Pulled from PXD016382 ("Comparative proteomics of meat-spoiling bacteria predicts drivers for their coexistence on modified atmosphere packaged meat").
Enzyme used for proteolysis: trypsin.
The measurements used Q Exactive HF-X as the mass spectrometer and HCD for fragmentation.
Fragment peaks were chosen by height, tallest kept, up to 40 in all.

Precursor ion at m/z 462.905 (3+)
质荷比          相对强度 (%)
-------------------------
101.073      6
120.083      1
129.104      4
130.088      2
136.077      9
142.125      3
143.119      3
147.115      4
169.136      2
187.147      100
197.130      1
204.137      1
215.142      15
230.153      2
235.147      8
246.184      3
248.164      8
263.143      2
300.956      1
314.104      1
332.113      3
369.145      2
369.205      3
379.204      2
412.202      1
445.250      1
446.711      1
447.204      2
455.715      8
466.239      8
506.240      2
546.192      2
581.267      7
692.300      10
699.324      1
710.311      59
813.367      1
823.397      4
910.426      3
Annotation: y3 at 369.205; y6 at 699.324; y7 at 813.367; y8 at 910.426; y8 2+ at 455.715; y9 2+ at 506.240; b2 at 263.143; y8-H2O 2+ at 446.711; y8-NH3 2+ at 447.204; a2 at 235.147; immonium Q at 101.073; immonium Y at 136.077
Hits: {"YVLTPNSQDHGR": "90%"}
Elemental formula: C59H91N19O20
Monoisotopic mass: 1385.6688 Da
Intensity explained: 15%
Cleavages seen: 6 of 11
Source protein: YfhO family protein (KII88_02300, A0AB35FYG7)
Location: 551-562
Species: Leuconostoc gelidum
Order taken from the database: Y1-V2, S7-D9, H10-R12
Probably co-isolated: TIEDSMTK (2+, m/z 462.73): y1 at 147.115; b2 at 215.142; y2 at 248.164; y3 at 379.204; y4 at 466.239; y5 at 581.267; y6 at 710.311; y7 at 823.397